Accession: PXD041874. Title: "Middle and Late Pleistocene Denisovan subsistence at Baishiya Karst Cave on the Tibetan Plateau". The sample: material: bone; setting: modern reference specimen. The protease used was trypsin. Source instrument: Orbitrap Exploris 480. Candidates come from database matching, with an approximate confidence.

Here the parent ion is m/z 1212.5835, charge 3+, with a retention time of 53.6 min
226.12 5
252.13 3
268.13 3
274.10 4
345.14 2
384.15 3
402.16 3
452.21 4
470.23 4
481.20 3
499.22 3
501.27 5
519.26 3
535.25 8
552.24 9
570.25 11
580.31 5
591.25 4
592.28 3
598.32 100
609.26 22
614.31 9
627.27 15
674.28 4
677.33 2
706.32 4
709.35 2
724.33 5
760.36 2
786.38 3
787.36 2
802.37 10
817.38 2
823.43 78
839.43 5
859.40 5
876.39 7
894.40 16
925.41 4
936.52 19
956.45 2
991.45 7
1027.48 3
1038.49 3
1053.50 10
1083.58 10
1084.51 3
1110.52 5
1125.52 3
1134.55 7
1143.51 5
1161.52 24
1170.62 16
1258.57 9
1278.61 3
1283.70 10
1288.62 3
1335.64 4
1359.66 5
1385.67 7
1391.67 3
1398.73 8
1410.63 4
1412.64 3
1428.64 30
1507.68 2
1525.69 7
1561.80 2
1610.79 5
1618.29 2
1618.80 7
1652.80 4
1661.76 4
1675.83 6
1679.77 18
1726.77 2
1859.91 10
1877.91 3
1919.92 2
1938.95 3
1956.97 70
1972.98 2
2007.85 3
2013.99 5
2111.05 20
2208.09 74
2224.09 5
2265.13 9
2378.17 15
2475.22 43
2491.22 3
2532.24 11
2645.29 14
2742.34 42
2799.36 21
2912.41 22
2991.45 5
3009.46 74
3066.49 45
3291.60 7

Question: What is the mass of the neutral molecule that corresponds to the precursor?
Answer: It is 3634.729 Da, since (m/z − 1.00728) × 3 gives that value.

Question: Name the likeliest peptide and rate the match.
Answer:
* TGDAGPAGPP(+15.99)GPP(+15.99)GPP(+15.99)GPPGPPSGGYDLSFLPQPPQEK (confidence 90%)

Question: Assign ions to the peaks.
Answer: int(PQ) at 226.12 | int(GPP) at 252.13 | int(GPP(+15.99)) at 268.13 | b3+ at 274.10 | b4+ at 345.14 | b5-H2O+ at 384.15 | b5+ at 402.16 | int(PPQE) at 452.21 | b6-H2O+ at 481.20 | b6+ at 499.22 | y4+ at 501.27 | int(PP(+15.99)GPPG) at 519.26 | int(PP(+15.99)GPP(+15.99)G) at 535.25 | b7-H2O+ at 552.24 | b7+ at 570.25 | y5-H2O+ at 580.31 | y5+ at 598.32 | b8-H2O+ at 609.26 | b8+ at 627.27 | int(PQPPQE) at 677.33 | b9-H2O+ at 706.32 | y6-NH3+ at 709.35 | b9+ at 724.33 | y7+ at 823.43 | b11-H2O+ at 876.39 | b11+ at 894.40 | y8+ at 936.52 | b12+ at 991.45 | y9+ at 1083.58 | b14-H2O+ at 1143.51 | b14+ at 1161.52 | y10+ at 1170.62 | b15+ at 1258.57 | y11+ at 1283.70 | y28-NH3++ at 1391.67 | y12+ at 1398.73 | b17-H2O+ at 1410.63 | b17+ at 1428.64 | b18-H2O+ at 1507.68 | b18+ at 1525.69 | y13+ at 1561.80 | y14+ at 1618.80 | b20-H2O+ at 1661.76 | y15+ at 1675.83 | b20+ at 1679.77 | y17+ at 1859.91 | y18-H2O+ at 1938.95 | y18+ at 1956.97 | y19+ at 2013.99 | y20+ at 2111.05 | y21+ at 2208.09 | y22+ at 2265.13 | y23+ at 2378.17 | y24+ at 2475.22 | y25+ at 2532.24 | y26+ at 2645.29 | y27+ at 2742.34 | y28+ at 2799.36 | y29+ at 2912.41 | y30-H2O+ at 2991.45 | y30+ at 3009.46 | y31+ at 3066.49 | y34+ at 3291.60

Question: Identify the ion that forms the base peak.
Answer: m/z: 598.32 | Ion: y5+ | Description: the last 5 residues (PPQEK), charge 1+